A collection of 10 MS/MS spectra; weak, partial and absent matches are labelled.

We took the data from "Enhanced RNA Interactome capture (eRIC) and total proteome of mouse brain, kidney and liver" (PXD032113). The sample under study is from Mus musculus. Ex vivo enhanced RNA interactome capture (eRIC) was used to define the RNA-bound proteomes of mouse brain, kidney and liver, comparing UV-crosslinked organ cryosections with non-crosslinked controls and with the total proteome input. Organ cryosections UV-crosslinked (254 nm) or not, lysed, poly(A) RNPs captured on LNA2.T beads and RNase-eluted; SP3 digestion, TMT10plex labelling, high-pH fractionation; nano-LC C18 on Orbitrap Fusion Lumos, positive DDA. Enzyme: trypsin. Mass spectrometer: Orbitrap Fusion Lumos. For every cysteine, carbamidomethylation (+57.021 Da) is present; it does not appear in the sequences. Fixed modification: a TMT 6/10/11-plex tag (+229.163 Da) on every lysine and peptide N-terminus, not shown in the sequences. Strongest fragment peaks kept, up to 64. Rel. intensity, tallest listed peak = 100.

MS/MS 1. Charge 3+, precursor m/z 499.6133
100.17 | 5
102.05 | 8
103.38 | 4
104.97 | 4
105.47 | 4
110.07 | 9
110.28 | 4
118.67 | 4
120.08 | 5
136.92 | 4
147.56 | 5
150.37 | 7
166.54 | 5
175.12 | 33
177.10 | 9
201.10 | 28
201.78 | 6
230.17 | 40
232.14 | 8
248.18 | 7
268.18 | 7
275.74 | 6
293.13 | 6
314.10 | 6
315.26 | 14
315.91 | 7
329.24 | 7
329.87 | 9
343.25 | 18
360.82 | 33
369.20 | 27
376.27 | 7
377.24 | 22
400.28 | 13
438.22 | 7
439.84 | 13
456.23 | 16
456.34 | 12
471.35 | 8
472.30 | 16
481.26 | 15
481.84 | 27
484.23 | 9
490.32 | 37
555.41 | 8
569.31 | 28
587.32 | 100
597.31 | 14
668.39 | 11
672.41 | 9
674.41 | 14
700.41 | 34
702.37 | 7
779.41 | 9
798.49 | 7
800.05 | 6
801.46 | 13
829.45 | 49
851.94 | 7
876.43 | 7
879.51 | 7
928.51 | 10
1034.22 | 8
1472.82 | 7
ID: LEDLEVIQH(ox)R
Estimated probability: 0.75
Interpreted peaks:
m/z 102.05: imm. E
m/z 110.07: imm. H
m/z 175.12: y(1)
m/z 230.17: cleaved tag
m/z 315.26: a(1)
m/z 343.25: b(1)
m/z 438.22: y(3)-H2O
m/z 456.23: y(3)
m/z 472.30: b(2)
m/z 569.31: y(4)
m/z 587.32: b(3)
m/z 668.39: y(5)
m/z 672.41: a(4)
m/z 700.41: b(4)
m/z 779.41: y(6)-H2O
m/z 801.46: a(5)
m/z 829.45: b(5)
m/z 928.51: b(6)

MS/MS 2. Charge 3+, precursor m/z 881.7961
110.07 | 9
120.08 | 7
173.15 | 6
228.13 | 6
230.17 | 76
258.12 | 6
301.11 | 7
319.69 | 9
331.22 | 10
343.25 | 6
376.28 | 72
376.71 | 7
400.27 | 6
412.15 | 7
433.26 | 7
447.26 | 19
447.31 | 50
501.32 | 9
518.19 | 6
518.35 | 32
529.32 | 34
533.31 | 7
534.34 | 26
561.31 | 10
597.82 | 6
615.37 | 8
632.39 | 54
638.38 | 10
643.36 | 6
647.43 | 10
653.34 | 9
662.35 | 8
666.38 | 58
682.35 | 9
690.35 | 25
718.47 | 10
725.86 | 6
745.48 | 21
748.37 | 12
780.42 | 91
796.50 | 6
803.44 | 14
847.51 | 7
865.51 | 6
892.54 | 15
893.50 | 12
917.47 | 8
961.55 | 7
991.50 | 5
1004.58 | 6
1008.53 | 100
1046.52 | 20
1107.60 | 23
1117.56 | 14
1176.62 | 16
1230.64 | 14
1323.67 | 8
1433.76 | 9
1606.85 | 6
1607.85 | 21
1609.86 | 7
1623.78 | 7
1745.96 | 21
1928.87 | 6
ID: LGEHNIDVSEGNEQFINAAK
Estimated probability: 0.75
Interpreted peaks:
m/z 110.07: imm. H
m/z 120.08: imm. F
m/z 228.13: NI internal
m/z 230.17: cleaved tag
m/z 301.11: EGN internal
m/z 343.25: b(1)
m/z 376.28: y(1)
m/z 400.27: b(2)
m/z 447.26: b(6)^2+
m/z 447.31: y(2)
m/z 501.32: a(3)
m/z 518.35: y(3)
m/z 529.32: b(3)
m/z 597.82: b(9)^2+
m/z 615.37: y(4)-NH3
m/z 632.39: y(4)
m/z 638.38: a(4)
m/z 653.34: b(10)-H2O^2+
m/z 666.38: b(4)
m/z 745.48: y(5)
m/z 780.42: b(5)
m/z 865.51: a(6)
m/z 892.54: y(6)
m/z 893.50: b(6)
m/z 991.50: b(7)-NH3
m/z 1008.53: b(7)
m/z 1107.60: b(8)
m/z 1176.62: b(9)-H2O
m/z 1323.67: b(10)
m/z 1623.78: b(13)

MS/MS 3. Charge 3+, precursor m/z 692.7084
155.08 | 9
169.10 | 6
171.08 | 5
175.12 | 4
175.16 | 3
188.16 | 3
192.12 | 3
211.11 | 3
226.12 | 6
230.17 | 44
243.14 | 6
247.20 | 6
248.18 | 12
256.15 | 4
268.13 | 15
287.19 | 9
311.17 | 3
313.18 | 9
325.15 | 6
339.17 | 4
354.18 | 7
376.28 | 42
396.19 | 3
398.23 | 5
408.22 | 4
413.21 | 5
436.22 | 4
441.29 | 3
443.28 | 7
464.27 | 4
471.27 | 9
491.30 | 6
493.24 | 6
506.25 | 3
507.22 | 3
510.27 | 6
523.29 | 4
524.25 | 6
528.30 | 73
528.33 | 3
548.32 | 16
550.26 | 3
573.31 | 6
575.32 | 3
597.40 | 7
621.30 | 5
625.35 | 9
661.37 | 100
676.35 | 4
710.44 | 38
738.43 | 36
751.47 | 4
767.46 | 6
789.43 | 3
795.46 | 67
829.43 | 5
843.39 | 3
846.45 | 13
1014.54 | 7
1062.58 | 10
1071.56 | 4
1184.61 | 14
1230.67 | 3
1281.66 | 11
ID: GP(ox)AGPIGPP(ox)GPAGQP(ox)GDK
Estimated probability: 0.75
Interpreted peaks:
m/z 155.08: GP internal
m/z 169.10: PA internal
m/z 171.08: P(ox)G internal
m/z 211.11: PP(ox) internal
m/z 226.12: AGP internal
m/z 230.17: cleaved tag
m/z 268.13: GPP(ox) internal
m/z 287.19: b(1)
m/z 325.15: GPP(ox)G internal
m/z 339.17: P(ox)AGP internal
m/z 354.18: PAGQ internal
m/z 376.28: y(1)
m/z 396.19: P(ox)GPAG internal
m/z 436.22: PP(ox)GPA internal
m/z 443.28: a(3)
m/z 471.27: b(3)
m/z 491.30: y(2)
m/z 493.24: PP(ox)GPAG internal
m/z 524.25: P(ox)GPAGQ internal
m/z 528.30: b(4)
m/z 548.32: y(3)
m/z 625.35: b(5)
m/z 661.37: y(4)
m/z 710.44: a(6)
m/z 738.43: b(6)
m/z 767.46: a(7)
m/z 789.43: y(5)
m/z 795.46: b(7)
m/z 829.43: y(6)-NH3
m/z 846.45: y(6)
m/z 1014.54: y(8)
m/z 1062.58: b(10)
m/z 1071.56: y(9)
m/z 1184.61: y(10)
m/z 1230.67: b(12)
m/z 1281.66: y(11)

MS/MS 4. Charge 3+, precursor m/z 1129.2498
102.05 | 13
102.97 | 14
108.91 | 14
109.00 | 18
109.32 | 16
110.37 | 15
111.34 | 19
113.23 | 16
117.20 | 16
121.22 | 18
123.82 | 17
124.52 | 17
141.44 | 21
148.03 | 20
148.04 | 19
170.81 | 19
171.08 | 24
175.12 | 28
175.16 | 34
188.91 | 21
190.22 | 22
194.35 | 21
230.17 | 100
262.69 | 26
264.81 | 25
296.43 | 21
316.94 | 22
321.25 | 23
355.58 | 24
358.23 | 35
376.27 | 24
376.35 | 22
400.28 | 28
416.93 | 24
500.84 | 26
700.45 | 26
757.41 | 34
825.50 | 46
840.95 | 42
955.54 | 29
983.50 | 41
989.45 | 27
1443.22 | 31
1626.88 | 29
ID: GLTGPIGP(ox)P(ox)GP(ox)AGAP(ox)GDKGEAGPSGPP(ox)GPTGAR
Estimated probability: 0.30
Interpreted peaks:
m/z 175.12: y(1)
m/z 230.17: cleaved tag
m/z 400.28: b(2)
m/z 825.50: b(7)
m/z 840.95: y(16)^2+
m/z 983.50: y(19)^2+

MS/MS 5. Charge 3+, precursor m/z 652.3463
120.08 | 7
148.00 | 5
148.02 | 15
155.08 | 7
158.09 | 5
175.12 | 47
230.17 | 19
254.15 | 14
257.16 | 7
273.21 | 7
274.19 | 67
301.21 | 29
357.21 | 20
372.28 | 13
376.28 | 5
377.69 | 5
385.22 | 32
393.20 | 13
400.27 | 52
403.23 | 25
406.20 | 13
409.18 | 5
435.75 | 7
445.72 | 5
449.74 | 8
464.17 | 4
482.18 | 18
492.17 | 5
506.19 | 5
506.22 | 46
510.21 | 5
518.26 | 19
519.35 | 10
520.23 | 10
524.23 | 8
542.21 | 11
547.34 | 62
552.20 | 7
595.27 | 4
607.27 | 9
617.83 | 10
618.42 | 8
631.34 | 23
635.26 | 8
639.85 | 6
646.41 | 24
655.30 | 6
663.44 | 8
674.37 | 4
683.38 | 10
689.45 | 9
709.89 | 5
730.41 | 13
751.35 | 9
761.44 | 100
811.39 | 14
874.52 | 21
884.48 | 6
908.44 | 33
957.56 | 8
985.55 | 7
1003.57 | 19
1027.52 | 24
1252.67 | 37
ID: AVFVDLEPTVIDEVR with an aluminium ion in place of three protons (+23.958 Da) (unlocalised)
Estimated probability: 0.90
Interpreted peaks:
m/z 120.08: imm. F
m/z 158.09: y(1)-NH3
m/z 175.12: y(1)
m/z 230.17: cleaved tag
m/z 257.16: y(2)-NH3
m/z 273.21: a(1)
m/z 274.19: y(2)
m/z 301.21: b(1)
m/z 372.28: a(2)
m/z 377.69: y(6)^2+
m/z 385.22: y(3)-H2O
m/z 400.27: b(2)
m/z 403.23: y(3)
m/z 519.35: a(3)
m/z 542.21: y(4)
m/z 547.34: b(3)
m/z 618.42: a(4)
m/z 646.41: b(4)
m/z 655.30: y(5)
m/z 761.44: b(5)
m/z 874.52: b(6)
m/z 985.55: b(7)-H2O
m/z 1003.57: b(7)

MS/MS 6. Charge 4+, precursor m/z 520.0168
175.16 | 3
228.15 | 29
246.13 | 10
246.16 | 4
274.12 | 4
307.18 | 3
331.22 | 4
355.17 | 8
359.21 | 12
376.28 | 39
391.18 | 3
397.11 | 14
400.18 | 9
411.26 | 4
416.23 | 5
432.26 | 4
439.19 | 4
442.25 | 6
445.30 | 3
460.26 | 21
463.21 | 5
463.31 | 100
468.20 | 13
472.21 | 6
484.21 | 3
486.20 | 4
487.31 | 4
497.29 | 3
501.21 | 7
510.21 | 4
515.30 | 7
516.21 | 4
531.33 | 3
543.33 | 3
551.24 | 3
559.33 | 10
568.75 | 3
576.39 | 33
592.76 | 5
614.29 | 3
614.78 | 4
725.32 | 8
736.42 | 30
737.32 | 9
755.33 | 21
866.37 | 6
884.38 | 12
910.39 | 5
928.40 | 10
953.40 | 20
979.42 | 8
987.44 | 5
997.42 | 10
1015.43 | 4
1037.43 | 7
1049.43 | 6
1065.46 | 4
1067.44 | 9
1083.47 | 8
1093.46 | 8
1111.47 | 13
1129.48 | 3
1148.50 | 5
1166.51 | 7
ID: ETVSEESNVLCLSK, carrying an aluminium ion in place of three protons (+23.958 Da) at an undetermined site
Estimated probability: 0.90
Organism: Mus musculus
Interpreted peaks:
m/z 246.13: LC-CO internal
m/z 274.12: LC internal
m/z 331.22: a(1)
m/z 359.21: b(1)
m/z 376.28: y(1)
m/z 432.26: a(2)
m/z 442.25: b(2)-H2O
m/z 445.30: y(2)-H2O
m/z 460.26: b(2)
m/z 463.31: y(2)
m/z 531.33: a(3)
m/z 559.33: b(3)
m/z 576.39: y(3)
m/z 736.42: y(4)
m/z 910.39: b(6)-H2O
m/z 928.40: b(6)
m/z 987.44: a(7)
m/z 997.42: b(7)-H2O
m/z 1015.43: b(7)
m/z 1111.47: b(8)-H2O
m/z 1129.48: b(8)

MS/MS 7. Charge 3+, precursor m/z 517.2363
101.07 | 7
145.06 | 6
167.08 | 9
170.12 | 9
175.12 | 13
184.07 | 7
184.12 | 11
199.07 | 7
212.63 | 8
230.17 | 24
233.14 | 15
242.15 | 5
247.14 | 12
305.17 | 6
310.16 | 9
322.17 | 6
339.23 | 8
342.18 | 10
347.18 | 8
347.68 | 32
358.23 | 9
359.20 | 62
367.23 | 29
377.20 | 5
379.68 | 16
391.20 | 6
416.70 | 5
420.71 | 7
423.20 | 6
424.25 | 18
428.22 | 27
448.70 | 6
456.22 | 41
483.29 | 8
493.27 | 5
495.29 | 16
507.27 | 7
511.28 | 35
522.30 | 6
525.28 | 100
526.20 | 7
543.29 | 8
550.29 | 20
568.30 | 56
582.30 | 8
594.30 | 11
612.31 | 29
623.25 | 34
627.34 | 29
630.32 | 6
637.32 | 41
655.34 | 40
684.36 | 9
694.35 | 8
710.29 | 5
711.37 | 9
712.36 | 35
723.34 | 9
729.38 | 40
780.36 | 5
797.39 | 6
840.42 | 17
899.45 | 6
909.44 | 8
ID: HGSGSGQSPS(ph)PSR
Estimated probability: 0.99
Organism: Homo sapiens
Interpreted peaks:
m/z 101.07: imm. Q
m/z 145.06: GS internal
m/z 175.12: y(1)
m/z 184.12: b(1)^2+
m/z 212.63: b(2)^2+
m/z 230.17: cleaved tag
m/z 247.14: b(3)-H2O^2+
m/z 339.23: a(1)
m/z 342.18: y(3)-NH3
m/z 347.68: b(6)-H2O^2+
m/z 359.20: y(3)
m/z 367.23: b(1)
m/z 420.71: b(7)^2+
m/z 424.25: b(2)
m/z 428.22: y(4)-H3PO4
m/z 483.29: a(3)
m/z 493.27: b(3)-H2O
m/z 511.28: b(3)
m/z 525.28: y(5)-H3PO4
m/z 526.20: y(4)
m/z 550.29: b(4)-H2O
m/z 568.30: b(4)
m/z 612.31: y(6)-H3PO4
m/z 623.25: y(5)
m/z 627.34: a(5)
m/z 637.32: b(5)-H2O
m/z 655.34: b(5)
m/z 684.36: a(6)
m/z 694.35: b(6)-H2O
m/z 710.29: y(6)
m/z 712.36: b(6)
m/z 797.39: y(8)-H3PO4
m/z 840.42: b(7)
m/z 909.44: b(8)-H2O

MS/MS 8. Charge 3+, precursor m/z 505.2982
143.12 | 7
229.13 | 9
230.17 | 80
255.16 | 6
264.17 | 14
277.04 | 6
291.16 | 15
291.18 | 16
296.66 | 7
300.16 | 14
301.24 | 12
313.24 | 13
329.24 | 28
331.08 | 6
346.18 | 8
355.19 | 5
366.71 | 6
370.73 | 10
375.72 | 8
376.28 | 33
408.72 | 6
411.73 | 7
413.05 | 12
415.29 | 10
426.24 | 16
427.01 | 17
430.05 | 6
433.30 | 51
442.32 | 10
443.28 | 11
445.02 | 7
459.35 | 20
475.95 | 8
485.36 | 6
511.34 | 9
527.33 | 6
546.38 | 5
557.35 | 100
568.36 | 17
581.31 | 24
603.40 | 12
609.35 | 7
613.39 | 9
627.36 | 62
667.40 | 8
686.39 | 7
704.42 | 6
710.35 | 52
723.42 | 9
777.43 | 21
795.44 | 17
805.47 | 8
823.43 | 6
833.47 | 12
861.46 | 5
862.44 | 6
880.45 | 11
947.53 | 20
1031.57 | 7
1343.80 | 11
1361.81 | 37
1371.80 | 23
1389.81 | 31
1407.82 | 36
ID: VLDELTLTK and an aluminium ion in place of three protons (+23.958 Da), position not fixed by the fragments
Estimated probability: 0.90
Organism: Homo sapiens
Interpreted peaks:
m/z 230.17: cleaved tag
m/z 301.24: a(1)
m/z 329.24: b(1)
m/z 376.28: y(1)
m/z 442.32: b(2)
m/z 581.31: b(3)
m/z 710.35: b(4)
m/z 795.44: a(5)
m/z 823.43: b(5)

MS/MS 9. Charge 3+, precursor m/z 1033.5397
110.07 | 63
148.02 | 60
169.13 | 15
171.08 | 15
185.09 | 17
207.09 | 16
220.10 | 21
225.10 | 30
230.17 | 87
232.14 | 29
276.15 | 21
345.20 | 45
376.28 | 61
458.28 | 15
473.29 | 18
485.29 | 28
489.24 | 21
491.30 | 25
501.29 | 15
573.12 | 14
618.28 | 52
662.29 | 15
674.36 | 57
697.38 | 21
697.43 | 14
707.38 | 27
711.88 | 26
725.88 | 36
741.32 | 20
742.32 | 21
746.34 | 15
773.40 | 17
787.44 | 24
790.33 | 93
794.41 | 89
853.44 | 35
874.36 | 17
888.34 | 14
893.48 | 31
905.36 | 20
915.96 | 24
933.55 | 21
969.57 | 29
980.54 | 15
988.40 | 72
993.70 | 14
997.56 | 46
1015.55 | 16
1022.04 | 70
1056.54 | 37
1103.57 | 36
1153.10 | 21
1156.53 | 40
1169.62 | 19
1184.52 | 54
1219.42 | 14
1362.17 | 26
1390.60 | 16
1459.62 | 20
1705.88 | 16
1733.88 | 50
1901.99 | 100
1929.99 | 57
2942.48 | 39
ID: DGVGRP(ox)GLP(ox)GP(ox)P(ox)GP(ox)P(ox)GPVIYVSSEDK
Estimated probability: 0.45
Other candidates: DGVGRP(ox)GLP(ox)GP(ox)P(ox)GPP(ox)GP(ox)VIYVSSEDK [0.25]
Interpreted peaks (first sequence):
m/z 171.08: P(ox)G internal
m/z 230.17: cleaved tag
m/z 345.20: b(1)
m/z 376.28: y(1)
m/z 473.29: a(3)
m/z 491.30: y(2)
m/z 501.29: b(3)
m/z 707.38: y(4)
m/z 711.88: y(11)^2+
m/z 725.88: b(13)^2+
m/z 773.40: b(14)-H2O^2+
m/z 794.41: y(5)
m/z 853.44: y(14)^2+
m/z 893.48: y(6)
m/z 915.96: b(17)^2+
m/z 969.57: a(8)
m/z 980.54: b(8)-NH3
m/z 997.56: b(8)
m/z 1022.04: b(19)^2+
m/z 1056.54: y(7)
m/z 1103.57: b(20)^2+
m/z 1153.10: b(21)^2+
m/z 1169.62: y(8)
m/z 1362.17: b(25)^2+
m/z 1705.88: y(14)
m/z 1733.88: b(16)
m/z 1901.99: a(18)
m/z 1929.99: b(18)

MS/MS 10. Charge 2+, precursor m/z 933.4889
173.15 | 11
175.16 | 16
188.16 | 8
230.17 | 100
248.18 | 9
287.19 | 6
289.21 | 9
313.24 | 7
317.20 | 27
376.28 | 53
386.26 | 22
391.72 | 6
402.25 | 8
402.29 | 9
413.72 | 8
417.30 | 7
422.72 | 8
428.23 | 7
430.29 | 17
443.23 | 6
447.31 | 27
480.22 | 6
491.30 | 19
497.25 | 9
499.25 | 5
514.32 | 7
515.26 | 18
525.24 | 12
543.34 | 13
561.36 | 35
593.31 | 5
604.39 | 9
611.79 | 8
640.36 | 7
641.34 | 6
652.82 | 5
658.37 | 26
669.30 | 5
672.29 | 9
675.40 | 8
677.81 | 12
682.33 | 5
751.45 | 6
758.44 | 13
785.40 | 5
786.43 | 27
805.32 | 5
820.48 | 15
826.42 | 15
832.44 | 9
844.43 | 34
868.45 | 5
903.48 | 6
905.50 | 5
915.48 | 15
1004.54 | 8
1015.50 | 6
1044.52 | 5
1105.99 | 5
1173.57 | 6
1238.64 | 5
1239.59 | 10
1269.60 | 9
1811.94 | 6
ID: SLNNQFASFIDK, carrying an aluminium ion in place of three protons (+23.958 Da) at an undetermined site
Estimated probability: 0.90
Interpreted peaks:
m/z 230.17: cleaved tag
m/z 289.21: a(1)
m/z 317.20: b(1)
m/z 376.28: y(1)
m/z 402.29: a(2)
m/z 430.29: b(2)
m/z 497.25: y(2)-H2O
m/z 515.26: y(2)
m/z 640.36: b(4)-H2O
m/z 641.34: b(4)-NH3
m/z 652.82: y(9)-H2O^2+
m/z 658.37: b(4)
m/z 758.44: a(5)
m/z 786.43: b(5)
m/z 844.43: y(5)-H2O
m/z 1004.54: b(7)
m/z 1238.64: b(9)